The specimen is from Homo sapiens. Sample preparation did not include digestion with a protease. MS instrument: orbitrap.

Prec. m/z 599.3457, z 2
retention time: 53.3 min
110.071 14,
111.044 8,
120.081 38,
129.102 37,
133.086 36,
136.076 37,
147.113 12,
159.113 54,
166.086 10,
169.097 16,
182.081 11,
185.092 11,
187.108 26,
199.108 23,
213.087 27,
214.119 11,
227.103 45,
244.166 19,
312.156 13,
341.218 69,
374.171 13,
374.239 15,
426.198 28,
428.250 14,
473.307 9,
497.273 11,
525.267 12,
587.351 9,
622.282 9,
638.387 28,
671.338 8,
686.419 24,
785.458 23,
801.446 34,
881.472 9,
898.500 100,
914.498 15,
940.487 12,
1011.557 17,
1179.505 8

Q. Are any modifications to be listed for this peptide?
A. Nope.

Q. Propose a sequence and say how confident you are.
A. {"VSIPDVNVNLK": "99%"}

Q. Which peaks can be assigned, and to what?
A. y1-H2O = 129.102, y1 = 147.113, a2 = 159.113, b2-H2O = 169.097, b2 = 187.108, int. PDV = 312.156, y3 = 374.239, int. PDVN = 426.198, y4 = 473.307, int. PDVNV = 525.267, y5 = 587.351, y6 = 686.419, y7 = 801.446, y8-NH3 = 881.472, y8 = 898.500

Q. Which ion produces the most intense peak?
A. Identity of m/z 898.500: y8 - the last 8 residues (PDVNVNLK), charge 1+.